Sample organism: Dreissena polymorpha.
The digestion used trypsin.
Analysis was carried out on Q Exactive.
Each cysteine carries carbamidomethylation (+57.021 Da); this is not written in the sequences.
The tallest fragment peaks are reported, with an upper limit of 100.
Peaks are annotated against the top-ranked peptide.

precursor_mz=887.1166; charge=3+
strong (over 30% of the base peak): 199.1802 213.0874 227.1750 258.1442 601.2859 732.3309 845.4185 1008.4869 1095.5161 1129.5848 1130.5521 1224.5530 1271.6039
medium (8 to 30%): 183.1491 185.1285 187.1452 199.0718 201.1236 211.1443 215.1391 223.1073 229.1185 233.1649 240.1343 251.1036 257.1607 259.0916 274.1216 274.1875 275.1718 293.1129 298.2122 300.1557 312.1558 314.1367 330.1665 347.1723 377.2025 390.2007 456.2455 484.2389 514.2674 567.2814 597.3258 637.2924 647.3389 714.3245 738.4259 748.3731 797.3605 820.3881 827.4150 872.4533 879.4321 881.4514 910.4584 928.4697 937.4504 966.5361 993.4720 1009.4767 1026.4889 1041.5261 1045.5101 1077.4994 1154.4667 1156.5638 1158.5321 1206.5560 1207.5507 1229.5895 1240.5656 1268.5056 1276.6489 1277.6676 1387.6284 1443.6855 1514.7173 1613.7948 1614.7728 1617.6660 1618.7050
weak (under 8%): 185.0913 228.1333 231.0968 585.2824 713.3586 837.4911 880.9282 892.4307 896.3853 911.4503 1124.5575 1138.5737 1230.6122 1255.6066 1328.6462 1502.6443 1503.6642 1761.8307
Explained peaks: 199.1802 is a2, 227.1750 is b2, 257.1607 is y2-H2O, 258.1442 is y2-NH3, 275.1718 is y2, 298.2122 is b3, 312.1558 is internal SEL-H2O, 330.1665 is internal SEL, 390.2007 is y3, 647.3389 is y6, 748.3731 is y7, 879.4321 is y8, 880.9282 is y16 2+, 881.4514 is precursor-NH3 3+, 928.4697 is y17-H2O 2+, 993.4720 is y9, 1045.5101 is y19 2+, 1229.5895 is y11, 1328.6462 is y12, 1443.6855 is y13, 1514.7173 is y14, 1613.7948 is y15
Proposed sequence: LIAANSSELFVADVVHNMTGTVDQK
Match confidence: near certain
Chemical formula: C115H187N31O39S | Calculated mass: 2658.3323 Da | Precursor error: -1.6 ppm | Bond coverage: 15 of 24 | Protein's organism: Dreissena polymorpha | Stretches of unproven order: A4-S6, S7-L9, V15-H16, G20-V22, Q24-K25